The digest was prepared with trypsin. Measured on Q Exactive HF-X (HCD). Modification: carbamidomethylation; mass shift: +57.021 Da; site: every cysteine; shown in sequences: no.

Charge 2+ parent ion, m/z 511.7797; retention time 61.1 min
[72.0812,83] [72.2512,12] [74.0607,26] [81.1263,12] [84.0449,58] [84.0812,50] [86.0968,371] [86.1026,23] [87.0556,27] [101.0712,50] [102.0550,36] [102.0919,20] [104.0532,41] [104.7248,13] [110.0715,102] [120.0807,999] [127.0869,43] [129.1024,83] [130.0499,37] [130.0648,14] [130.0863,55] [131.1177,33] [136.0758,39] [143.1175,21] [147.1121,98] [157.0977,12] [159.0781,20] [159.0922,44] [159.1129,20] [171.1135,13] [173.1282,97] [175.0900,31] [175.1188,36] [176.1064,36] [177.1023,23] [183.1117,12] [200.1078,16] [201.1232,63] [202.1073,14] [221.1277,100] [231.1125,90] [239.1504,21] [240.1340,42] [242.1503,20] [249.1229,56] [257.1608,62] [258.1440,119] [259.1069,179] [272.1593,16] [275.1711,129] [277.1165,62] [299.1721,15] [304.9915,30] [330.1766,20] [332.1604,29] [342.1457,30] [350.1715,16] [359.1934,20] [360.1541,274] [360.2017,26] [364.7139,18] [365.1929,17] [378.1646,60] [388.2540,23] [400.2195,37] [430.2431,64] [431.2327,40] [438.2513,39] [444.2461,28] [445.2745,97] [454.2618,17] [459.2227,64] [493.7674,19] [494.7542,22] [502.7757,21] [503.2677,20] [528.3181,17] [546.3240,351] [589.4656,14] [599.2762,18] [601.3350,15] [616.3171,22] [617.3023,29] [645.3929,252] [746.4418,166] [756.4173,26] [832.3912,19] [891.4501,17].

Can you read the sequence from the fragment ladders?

Precursor at m/z 511.7797 and 2+, hence neutral mass 1021.545 Da.

The y ions, taken from the C-terminus, build up from water plus a proton (19.018):
y1 147.1121: +128.0943 = K
y2 275.1711: +128.0590 = Q
y3 388.2540: +113.0829 = L/I
y4 445.2745: +57.0205 = G
y5 546.3240: +101.0495 = T
y6 645.3929: +99.0689 = V
y7 746.4418: +101.0489 = T
Mass difference, last y ion to MH+: 276.11 = perhaps E + F (order unknown)

From a start of one proton (1.007), the b ions read from the N-terminal end:
b1 130.0499: +129.0426 = possibly E
b2 277.1165: +147.0666 = F
b3 378.1646: +101.0481 = T

That gives (129.0426 Da)FTVTGLQK; these steps do not settle the rest. I and L are not distinguished.

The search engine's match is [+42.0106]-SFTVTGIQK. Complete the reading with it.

129.0426 Da is [+42.0106]-S, whose residues add up to 129.043.
Its calculated mass is 1021.544 Da, and the precursor gives 1021.545.

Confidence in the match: 99%
Peak labels: 120.0807 = imm(F); 86.0968 = imm(L/I); 546.3240 = y5; 360.1541 = b3-H2O; 645.3929 = y6; 259.1069 = b2-H2O; 746.4418 = y7; 275.1711 = y2; 258.1440 = y2-NH3; 147.1121 = y1; 445.2745 = y4; 173.1282 = internal-TV-CO; 129.1024 = y1-H2O; 72.0812 = imm(V); 459.2227 = b4-H2O; 201.1232 = internal-TV; 257.1608 = y2-H2O; 277.1165 = b2; 378.1646 = b3; 84.0449 = imm(Q-NH3); 249.1229 = a2; 130.0863 = y1-NH3; 101.0712 = imm(Q); 84.0812 = imm(K-NH3); 438.2513 = y8-H2O²⁺; 400.2195 = internal-TGIQ; 130.0499 = b1; 102.0550 = a1; 74.0607 = imm(T); 388.2540 = y3; 143.1175 = internal-GI-CO; 502.7757 = p-H2O²⁺; 242.1503 = internal-IQ; 359.1934 = internal-TVTG; 503.2677 = p-NH3²⁺; 364.7139 = y7-H2O²⁺; 528.3181 = y5-H2O; 350.1715 = a3; 272.1593 = internal-TGI; 299.1721 = internal-GIQ; 171.1135 = internal-GI; 183.1117 = internal-TV-H2O